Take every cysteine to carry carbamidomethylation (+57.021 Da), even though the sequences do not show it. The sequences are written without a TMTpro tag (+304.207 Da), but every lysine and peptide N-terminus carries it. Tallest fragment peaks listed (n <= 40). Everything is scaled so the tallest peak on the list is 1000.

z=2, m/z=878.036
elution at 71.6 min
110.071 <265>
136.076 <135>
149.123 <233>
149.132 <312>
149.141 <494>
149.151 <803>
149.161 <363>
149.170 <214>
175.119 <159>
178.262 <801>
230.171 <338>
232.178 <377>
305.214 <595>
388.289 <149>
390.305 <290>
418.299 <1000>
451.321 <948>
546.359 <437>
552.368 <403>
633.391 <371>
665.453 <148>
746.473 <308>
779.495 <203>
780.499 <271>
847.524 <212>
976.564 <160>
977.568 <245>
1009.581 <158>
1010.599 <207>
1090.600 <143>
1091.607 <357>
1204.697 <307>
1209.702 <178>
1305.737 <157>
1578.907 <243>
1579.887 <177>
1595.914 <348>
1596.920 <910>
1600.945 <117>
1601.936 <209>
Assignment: LQSLTENLTK
Probability: 0.90
Mods: only the fixed ones | Formula: C65[13C]14H137N15[15N]4O24 | Calculated mass: 1754.0435 Da | Backbone bonds with an ion: 9 of 9 | Species: Mus musculus | Order not fixed by the main ion series: none
Interpreted peaks:
451.32 y1
552.37 y2
665.45 y3
779.50 y4
1009.58 y6
1209.70 y8
418.30 b1
546.36 b2
633.39 b3
746.47 b4
847.52 b5
976.56 b6
1090.60 b7
390.31 a1
305.21 tag ion

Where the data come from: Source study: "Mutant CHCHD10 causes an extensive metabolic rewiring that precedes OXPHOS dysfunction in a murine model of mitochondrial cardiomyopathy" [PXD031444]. The biological material was derived from Mus musculus. Experimental condition: material: heart. Protein digestion was performed with trypsin. The instrument in this experiment was Orbitrap Fusion Lumos; ions were fragmented by HCD.